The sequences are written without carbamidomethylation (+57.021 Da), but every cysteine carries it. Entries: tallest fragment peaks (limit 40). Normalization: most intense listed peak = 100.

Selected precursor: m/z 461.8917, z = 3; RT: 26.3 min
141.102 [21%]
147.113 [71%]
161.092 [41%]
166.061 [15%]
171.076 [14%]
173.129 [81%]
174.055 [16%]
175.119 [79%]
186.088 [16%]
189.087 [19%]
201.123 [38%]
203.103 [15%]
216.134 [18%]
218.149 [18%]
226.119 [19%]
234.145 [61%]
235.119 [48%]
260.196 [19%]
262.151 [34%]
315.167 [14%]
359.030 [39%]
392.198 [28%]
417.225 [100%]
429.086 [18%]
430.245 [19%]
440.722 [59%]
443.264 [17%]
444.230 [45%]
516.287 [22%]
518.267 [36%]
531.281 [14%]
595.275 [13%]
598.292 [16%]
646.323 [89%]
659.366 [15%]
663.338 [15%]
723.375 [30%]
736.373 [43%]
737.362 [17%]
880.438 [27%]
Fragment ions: a2 at 161.092 | b2-H2O at 171.076 | y1 at 175.119 | b2 at 189.087 | y6++ at 392.198 | y7++ at 440.722 | y4 at 518.267 | y10++ at 598.292 | y5 at 646.323 | y7 at 880.438
Candidate sequences:
#1 TSSLDPHQSQQR (99%)
Molecular formula: C55H90N20O22 | Monoisotopic mass: 1382.6539 Da | Bond coverage: 6 of 11 | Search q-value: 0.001 | Source protein: Signal transducer and activator of transcription (Stat2, Q5XI26) | Taxon: Rattus norvegicus | Observed mass: 1382.653 Da | Stretches of unproven order: T1-S2, S3-D5, S9-Q11

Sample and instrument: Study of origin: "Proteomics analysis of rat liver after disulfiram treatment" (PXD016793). Derived from Rattus norvegicus. Sample conditions: strain: Sprague-Dawley; material: liver; treatment: none (standard diet alone); dose: 0 mg/kg body weight; medium: standard diet; time: 12 weeks. Cleavage enzyme: trypsin. Spectra from Q Exactive, fragmentation method HCD.